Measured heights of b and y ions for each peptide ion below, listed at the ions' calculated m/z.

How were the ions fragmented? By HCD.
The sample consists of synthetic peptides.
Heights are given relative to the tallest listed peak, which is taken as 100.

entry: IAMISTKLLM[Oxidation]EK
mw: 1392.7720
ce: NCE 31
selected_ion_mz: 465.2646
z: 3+
masses: [147.113, 185.128, 276.155, 316.169, 389.231, 423.191, 439.754, 483.270, 536.275, 539.812, 605.333, 640.851, 649.359, 745.428, 777.454, 858.512, 878.502, 965.534, 1078.618]
heights: [9, 34, 7, 11, 5, 13, 6, 47, 16, 49, 68, 100, 23, 3, 13, 2, 12, 43, 12]
ion: ["y1", "b2", "y2", "b3", "y6(2+)", "y3", "y7(2+)", "y8(2+)", "y4", "y9(2+)", "y10(2+)", "y11(2+)", "y5", "b7", "y6", "b8", "y7", "y8", "y9"]

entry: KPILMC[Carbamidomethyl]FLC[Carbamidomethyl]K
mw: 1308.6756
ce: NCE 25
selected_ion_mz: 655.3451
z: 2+
masses: [147.113, 226.155, 307.143, 339.239, 420.228, 452.323, 567.296, 583.364, 591.298, 727.327, 743.394, 858.367, 890.463, 971.451, 1003.547, 1084.535, 1163.577, 1181.588]
heights: [21, 22, 45, 17, 4, 21, 5, 15, 100, 20, 7, 31, 12, 56, 33, 42, 26, 92]
ion: ["y1", "b2", "y2", "b3", "y3", "b4", "y4", "b5", "y9(2+)", "y5", "b6", "y6", "b7", "y7", "b8", "y8", "b9", "y9"]

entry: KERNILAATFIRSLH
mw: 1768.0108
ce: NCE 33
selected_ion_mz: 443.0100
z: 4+
masses: [156.077, 264.648, 269.161, 321.190, 356.193, 377.732, 386.727, 413.251, 414.246, 437.251, 448.769, 472.769, 499.293, 500.960, 504.632, 508.288, 512.294, 528.289, 547.646, 564.830, 625.378, 641.373, 754.457, 772.446, 873.494, 944.531, 1015.568]
heights: [100, 5, 4, 11, 4, 8, 12, 4, 2, 33, 3, 26, 9, 2, 5, 43, 10, 6, 22, 8, 17, 8, 2, 13, 11, 5, 2]
ion: ["y1", "b4(2+)", "y2", "b5(2+)", "y3", "b6(2+)", "y6(2+)", "b7(2+)", "b3", "y7(2+)", "b8(2+)", "y8(2+)", "b9(2+)", "b13(3+)", "y13(3+)", "y9(2+)", "y4", "b4", "y14(3+)", "y10(2+)", "y5", "b5", "b6", "y6", "y7", "y8", "y9"]

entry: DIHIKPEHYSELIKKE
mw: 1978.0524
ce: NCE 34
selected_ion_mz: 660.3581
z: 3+
masses: [148.060, 229.118, 240.134, 276.155, 366.177, 404.250, 479.261, 485.759, 505.282, 517.334, 567.291, 573.811, 607.356, 610.807, 630.419, 638.333, 675.328, 686.859, 731.870, 750.906, 759.461, 788.412, 807.448, 833.452, 846.493, 852.459, 875.978, 970.510, 1009.556, 1372.711]
heights: [27, 6, 7, 75, 100, 32, 23, 27, 3, 6, 20, 8, 4, 7, 5, 2, 34, 24, 24, 15, 5, 7, 11, 3, 16, 3, 6, 6, 9, 3]
ion: ["y1", "b2", "b4(2+)", "y2", "b3", "y3", "b4", "b8(2+)", "y8(2+)", "y4", "b9(2+)", "y9(2+)", "b5", "b10(2+)", "y5", "y10(2+)", "b11(2+)", "y11(2+)", "b12(2+)", "y12(2+)", "y6", "b13(2+)", "y13(2+)", "b7", "y7", "b14(2+)", "y14(2+)", "b8", "y8", "y11"]

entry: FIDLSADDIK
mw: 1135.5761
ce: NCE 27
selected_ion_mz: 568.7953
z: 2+
masses: [147.113, 260.197, 261.160, 375.224, 376.187, 489.271, 490.251, 561.288, 648.320, 761.404, 876.431, 989.515]
heights: [2, 8, 24, 2, 23, 2, 3, 7, 24, 15, 100, 6]
ion: ["y1", "y2", "b2", "y3", "b3", "b4", "y4", "y5", "y6", "y7", "y8", "y9"]

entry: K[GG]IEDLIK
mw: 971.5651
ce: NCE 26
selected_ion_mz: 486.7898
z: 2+
masses: [147.113, 260.197, 356.229, 373.281, 488.308, 617.350, 713.383, 730.435, 826.467]
heights: [67, 22, 31, 17, 14, 100, 22, 31, 29]
ion: ["y1", "y2", "b2", "y3", "y4", "y5", "b5", "y6", "b6"]

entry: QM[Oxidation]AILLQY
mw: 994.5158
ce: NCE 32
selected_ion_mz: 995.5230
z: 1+
masses: [276.101, 310.140, 347.138, 423.224, 460.222, 573.307, 686.391, 814.449]
heights: [56, 23, 100, 9, 100, 53, 12, 9]
ion: ["b2", "y2", "b3", "y3", "b4", "b5", "b6", "b7"]

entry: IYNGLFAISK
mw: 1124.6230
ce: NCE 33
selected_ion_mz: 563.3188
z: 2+
masses: [147.113, 234.145, 277.155, 347.229, 391.198, 418.266, 448.219, 565.334, 678.419, 735.440, 779.409, 849.483, 1012.546]
heights: [17, 29, 26, 21, 2, 25, 4, 37, 8, 41, 3, 100, 44]
ion: ["y1", "y2", "b2", "y3", "b3", "y4", "b4", "y5", "y6", "y7", "b7", "y8", "y9"]

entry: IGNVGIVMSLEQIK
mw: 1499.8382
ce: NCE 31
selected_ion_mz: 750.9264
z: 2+
masses: [147.113, 171.113, 260.197, 285.156, 384.224, 388.255, 441.246, 517.298, 554.330, 630.382, 717.414, 848.455, 947.523, 1060.607, 1117.629, 1216.697, 1241.656, 1387.761]
heights: [14, 11, 8, 67, 18, 10, 14, 12, 7, 8, 26, 47, 78, 19, 100, 11, 2, 5]
ion: ["y1", "b2", "y2", "b3", "b4", "y3", "b5", "y4", "b6", "y5", "y6", "y7", "y8", "y9", "y10", "y11", "b12", "y13"]

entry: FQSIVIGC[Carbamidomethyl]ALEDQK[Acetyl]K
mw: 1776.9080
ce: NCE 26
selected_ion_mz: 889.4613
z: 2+
masses: [147.113, 276.134, 317.218, 363.166, 445.277, 476.250, 560.304, 575.319, 602.306, 651.840, 688.403, 689.346, 802.430, 815.927, 873.468, 905.455, 976.492, 1033.498, 1089.576, 1090.520, 1203.604, 1302.672, 1415.756, 1502.788]
heights: [3, 34, 5, 18, 6, 10, 12, 14, 3, 2, 6, 12, 9, 1, 11, 1, 2, 14, 1, 100, 69, 47, 8, 26]
ion: ["y1", "b2", "y2", "b3", "y3", "b4", "y4", "b5", "y10(2+)", "y11(2+)", "b6", "y5", "y6", "y14(2+)", "y7", "b8", "b9", "y8", "b10", "y9", "y10", "y11", "y12", "y13"]